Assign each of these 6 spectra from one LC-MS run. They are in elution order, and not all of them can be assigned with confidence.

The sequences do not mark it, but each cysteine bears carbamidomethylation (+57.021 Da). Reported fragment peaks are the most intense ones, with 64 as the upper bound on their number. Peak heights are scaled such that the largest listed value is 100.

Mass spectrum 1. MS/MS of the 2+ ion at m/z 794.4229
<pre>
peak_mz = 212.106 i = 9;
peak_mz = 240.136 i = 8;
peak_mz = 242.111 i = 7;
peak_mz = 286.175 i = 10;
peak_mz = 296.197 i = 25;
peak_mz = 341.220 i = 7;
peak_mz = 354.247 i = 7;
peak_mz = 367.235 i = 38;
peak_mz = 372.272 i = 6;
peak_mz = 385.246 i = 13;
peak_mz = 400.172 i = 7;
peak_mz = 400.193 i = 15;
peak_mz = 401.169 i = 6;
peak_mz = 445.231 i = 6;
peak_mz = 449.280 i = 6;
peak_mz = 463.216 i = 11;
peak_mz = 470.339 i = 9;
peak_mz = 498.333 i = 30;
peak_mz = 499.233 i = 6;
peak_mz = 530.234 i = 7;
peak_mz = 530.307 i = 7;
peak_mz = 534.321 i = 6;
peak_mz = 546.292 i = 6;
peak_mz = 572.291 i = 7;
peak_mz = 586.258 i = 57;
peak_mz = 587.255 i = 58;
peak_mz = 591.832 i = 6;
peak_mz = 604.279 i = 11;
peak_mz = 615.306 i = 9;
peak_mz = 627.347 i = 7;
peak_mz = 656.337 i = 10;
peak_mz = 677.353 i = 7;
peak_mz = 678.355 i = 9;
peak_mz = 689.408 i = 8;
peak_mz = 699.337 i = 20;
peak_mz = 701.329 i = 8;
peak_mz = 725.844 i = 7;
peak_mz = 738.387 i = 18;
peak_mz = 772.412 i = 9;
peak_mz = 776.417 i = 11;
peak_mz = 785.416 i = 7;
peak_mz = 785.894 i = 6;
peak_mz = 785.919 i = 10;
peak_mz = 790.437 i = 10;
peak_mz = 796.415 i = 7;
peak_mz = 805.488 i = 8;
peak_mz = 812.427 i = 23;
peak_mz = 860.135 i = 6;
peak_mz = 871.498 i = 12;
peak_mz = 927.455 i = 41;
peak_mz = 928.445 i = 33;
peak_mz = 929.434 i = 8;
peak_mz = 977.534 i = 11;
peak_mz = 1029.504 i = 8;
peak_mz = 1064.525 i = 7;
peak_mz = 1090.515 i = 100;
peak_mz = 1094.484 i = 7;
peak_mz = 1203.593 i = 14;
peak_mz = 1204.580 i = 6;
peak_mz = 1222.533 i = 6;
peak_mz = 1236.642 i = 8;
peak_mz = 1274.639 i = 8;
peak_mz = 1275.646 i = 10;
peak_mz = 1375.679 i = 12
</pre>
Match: VITAIYDLLGEE[-18.0106]NR (0.75); VITAIYDLLGE[-18.0106]ENR (0.10); something unlisted (0.15)
Neutral mass: 1586.831 Da
Peaks accounted for (top candidate):
286.175,int(ITA)
296.197,b3-H2O
367.235,b4-H2O
385.246,b4
400.193,y3
463.216,int(AIYD)
498.333,b5
586.258,y5
699.337,y6
776.417,b7
785.416,precursor-H2O++
785.919,precursor-NH3++
812.427,y7
871.498,b8-H2O
927.455,y8
1090.515,y9
1203.593,y10
1274.639,y11
1275.646,y11 13C
1375.679,y12

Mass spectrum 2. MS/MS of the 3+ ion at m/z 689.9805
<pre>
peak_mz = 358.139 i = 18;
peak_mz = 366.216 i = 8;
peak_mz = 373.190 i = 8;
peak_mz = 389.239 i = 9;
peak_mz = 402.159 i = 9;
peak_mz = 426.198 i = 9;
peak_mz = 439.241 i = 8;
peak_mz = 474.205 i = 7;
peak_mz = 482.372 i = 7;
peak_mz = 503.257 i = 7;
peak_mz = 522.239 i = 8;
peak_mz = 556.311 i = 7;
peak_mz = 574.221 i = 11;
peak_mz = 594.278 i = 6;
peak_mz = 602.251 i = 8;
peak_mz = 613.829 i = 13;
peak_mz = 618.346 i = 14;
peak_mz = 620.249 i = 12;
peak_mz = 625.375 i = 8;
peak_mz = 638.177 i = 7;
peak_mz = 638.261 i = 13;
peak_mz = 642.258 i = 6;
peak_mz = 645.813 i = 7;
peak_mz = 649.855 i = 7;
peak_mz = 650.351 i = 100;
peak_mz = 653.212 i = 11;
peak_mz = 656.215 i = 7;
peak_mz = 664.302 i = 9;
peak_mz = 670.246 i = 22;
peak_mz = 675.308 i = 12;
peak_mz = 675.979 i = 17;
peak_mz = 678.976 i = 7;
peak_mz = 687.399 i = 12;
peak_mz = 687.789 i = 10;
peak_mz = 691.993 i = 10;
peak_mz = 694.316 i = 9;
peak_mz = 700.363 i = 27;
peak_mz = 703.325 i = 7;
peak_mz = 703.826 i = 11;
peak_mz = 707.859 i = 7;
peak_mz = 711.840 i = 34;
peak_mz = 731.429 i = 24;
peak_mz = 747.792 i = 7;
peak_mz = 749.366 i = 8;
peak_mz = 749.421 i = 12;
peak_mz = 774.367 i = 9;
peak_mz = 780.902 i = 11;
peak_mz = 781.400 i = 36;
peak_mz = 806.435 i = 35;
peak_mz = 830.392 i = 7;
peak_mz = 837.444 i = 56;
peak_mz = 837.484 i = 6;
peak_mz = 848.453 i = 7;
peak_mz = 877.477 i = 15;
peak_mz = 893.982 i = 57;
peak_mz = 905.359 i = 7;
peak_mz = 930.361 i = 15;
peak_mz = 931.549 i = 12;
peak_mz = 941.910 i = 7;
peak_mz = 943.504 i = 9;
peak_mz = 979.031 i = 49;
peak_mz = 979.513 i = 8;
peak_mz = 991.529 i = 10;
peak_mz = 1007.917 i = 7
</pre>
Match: ATNDMIPYFNAGVFLENK, carrying an aluminium ion in place of three protons (+23.958 Da) at an undetermined site (0.40); something unlisted (0.60)
Neutral mass: 2066.920 Da
Peaks accounted for:
439.241,y8++
522.239,int(PYFN)
650.351,y5
653.212,b6-NH3
670.246,b6
749.421,y6
806.435,y7
877.477,y8
930.361,b8
991.529,y9

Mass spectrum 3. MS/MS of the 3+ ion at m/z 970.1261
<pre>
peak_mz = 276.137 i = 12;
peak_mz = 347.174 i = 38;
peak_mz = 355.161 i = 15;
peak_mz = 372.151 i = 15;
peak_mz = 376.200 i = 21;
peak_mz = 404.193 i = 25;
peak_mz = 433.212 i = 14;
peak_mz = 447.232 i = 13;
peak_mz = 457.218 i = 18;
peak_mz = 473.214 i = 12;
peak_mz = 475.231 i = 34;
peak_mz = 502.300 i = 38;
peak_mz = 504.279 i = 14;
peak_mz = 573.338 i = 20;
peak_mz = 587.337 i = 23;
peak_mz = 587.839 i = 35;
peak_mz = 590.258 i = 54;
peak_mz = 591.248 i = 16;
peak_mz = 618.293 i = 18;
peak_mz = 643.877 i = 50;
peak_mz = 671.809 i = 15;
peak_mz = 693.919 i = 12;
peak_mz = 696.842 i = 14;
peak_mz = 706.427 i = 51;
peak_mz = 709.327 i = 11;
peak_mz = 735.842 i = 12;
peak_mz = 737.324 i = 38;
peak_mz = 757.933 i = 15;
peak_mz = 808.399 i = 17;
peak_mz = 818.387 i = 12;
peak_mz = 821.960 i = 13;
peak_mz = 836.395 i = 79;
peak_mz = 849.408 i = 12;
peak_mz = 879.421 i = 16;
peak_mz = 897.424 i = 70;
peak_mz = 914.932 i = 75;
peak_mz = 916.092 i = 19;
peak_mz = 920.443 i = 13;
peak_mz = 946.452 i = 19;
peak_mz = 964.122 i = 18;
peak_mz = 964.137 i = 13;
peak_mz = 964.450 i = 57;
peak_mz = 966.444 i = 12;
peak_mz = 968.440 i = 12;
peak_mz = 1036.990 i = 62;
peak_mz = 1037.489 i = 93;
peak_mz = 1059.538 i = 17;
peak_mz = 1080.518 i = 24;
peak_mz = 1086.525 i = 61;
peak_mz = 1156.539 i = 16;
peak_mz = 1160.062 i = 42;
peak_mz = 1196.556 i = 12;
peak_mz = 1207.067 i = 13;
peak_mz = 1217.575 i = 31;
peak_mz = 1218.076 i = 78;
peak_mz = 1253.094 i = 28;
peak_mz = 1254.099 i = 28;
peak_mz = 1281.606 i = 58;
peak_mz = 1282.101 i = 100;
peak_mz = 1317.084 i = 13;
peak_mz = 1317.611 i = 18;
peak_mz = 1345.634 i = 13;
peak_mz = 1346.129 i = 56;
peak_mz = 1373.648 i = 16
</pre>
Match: no confident match
Neutral mass: 2907.356 Da

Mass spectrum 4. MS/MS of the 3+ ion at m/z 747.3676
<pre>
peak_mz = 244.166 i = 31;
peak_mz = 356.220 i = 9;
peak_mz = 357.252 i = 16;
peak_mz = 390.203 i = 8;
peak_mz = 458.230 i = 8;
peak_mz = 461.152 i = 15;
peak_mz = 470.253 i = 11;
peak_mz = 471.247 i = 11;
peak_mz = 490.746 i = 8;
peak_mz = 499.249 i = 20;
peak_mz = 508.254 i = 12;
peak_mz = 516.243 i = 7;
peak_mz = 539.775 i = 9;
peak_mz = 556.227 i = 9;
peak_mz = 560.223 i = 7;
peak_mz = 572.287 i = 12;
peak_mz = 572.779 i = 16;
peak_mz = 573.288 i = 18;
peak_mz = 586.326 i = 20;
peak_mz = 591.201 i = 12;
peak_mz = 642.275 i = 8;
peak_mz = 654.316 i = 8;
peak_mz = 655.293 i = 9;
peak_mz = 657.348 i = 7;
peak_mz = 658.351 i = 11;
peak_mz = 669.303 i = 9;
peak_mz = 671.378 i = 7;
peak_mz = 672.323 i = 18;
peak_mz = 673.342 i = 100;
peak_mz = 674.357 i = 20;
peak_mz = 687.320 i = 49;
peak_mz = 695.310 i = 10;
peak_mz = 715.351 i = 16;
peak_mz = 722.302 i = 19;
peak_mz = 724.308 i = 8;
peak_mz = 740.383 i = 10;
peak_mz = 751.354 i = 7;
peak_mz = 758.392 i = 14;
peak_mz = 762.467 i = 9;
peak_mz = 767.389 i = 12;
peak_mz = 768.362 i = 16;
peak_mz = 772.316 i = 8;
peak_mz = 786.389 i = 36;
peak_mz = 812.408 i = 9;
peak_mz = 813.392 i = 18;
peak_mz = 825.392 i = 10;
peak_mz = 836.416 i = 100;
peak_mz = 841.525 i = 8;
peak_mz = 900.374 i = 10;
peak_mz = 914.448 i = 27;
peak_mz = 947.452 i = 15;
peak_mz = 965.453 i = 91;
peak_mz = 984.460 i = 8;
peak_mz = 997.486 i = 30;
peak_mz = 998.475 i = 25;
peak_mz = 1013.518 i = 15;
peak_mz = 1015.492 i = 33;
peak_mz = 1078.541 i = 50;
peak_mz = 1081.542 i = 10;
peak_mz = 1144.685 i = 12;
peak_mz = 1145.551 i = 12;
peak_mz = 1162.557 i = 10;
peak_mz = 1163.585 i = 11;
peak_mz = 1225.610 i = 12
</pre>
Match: unknown
Neutral mass: 2239.081 Da

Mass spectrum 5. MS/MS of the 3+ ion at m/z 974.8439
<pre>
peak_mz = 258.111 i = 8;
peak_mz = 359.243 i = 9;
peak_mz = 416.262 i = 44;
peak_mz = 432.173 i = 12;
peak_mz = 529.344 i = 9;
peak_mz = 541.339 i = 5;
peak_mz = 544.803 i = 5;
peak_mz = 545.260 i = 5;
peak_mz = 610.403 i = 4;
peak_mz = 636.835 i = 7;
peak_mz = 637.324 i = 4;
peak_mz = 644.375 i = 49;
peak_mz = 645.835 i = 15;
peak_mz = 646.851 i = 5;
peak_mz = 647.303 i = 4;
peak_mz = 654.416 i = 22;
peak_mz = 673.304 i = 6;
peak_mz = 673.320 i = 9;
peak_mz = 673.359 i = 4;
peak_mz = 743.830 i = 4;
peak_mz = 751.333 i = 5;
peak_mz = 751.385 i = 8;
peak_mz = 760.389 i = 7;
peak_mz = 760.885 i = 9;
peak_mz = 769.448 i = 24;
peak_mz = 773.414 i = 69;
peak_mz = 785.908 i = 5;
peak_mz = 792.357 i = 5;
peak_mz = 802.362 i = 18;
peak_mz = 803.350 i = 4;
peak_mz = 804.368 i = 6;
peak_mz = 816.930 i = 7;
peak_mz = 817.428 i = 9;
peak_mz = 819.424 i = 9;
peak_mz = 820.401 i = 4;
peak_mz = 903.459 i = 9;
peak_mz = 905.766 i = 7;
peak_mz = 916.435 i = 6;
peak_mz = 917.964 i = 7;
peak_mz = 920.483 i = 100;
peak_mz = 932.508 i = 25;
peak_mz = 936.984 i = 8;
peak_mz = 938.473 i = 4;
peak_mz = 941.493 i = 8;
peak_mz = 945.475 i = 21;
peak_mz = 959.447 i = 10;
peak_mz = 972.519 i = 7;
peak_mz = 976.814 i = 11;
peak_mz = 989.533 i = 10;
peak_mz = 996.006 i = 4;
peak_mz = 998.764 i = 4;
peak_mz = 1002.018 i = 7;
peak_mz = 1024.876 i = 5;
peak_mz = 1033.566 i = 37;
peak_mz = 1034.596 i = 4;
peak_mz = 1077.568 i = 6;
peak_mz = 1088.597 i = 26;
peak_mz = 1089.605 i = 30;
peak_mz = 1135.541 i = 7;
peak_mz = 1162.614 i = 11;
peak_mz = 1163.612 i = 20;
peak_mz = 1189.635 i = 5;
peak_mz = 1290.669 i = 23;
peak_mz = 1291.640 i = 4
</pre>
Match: unknown
Neutral mass: 2921.510 Da

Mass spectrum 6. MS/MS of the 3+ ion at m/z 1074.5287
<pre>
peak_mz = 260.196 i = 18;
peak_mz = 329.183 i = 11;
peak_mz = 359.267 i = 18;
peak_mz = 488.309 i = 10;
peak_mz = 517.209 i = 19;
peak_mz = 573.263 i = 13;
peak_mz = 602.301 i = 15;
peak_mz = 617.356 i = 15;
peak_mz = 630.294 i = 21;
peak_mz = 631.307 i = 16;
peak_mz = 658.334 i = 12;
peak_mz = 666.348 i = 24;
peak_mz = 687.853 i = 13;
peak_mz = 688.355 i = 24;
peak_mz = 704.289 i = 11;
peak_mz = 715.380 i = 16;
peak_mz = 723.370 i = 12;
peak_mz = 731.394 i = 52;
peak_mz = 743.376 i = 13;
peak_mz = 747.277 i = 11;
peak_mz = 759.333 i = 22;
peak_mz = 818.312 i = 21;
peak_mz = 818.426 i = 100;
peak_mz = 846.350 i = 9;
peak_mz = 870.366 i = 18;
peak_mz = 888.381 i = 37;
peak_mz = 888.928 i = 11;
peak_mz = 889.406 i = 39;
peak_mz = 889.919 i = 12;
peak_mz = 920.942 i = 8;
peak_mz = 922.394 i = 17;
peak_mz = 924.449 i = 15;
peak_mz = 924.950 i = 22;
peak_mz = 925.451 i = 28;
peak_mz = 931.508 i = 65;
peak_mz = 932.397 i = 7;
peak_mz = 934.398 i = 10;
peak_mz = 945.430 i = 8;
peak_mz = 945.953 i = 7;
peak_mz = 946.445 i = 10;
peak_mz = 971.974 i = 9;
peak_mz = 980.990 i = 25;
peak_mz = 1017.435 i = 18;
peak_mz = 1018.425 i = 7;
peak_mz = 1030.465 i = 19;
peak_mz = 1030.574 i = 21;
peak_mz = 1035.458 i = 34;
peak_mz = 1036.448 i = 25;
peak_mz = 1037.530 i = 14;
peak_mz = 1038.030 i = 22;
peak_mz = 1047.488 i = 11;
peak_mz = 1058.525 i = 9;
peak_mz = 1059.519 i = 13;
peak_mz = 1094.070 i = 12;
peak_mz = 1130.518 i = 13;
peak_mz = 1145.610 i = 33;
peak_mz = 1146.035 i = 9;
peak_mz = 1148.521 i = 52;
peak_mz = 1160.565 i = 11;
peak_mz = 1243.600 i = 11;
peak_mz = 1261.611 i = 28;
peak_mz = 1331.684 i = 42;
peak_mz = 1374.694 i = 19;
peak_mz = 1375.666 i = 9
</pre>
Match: TINEN[+0.9840]WEFILIACDGIWDVLSNEEVLK (0.90)
Monoisotopic mass: 3220.5638 Da; Neutral mass: 3220.564 Da
Peaks accounted for:
260.196,y2
329.183,b3
359.267,y3
488.309,y4
617.356,y5
666.348,y11++
731.394,y6
759.333,b6
818.426,y7
870.366,b7-H2O
888.381,b7
888.928,y15++
924.449,y16++
924.950,y16++ 13C
925.451,y16++ 13C2
931.508,y8
971.974,y17-H2O++
980.990,y17++
1017.435,b8-H2O
1018.425,b8-NH3
1030.574,y9
1037.530,y18++
1038.030,y18++ 13C
1094.070,y19++
1130.518,b9-H2O
1145.610,y10
1148.521,b9
1243.600,b10-H2O
1261.611,b10
1331.684,y11
1374.694,b11

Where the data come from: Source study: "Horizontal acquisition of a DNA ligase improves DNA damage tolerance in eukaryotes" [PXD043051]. Species: Adineta vaga. The protease here was trypsin. The experiment used timsTOF Pro as its mass spectrometer.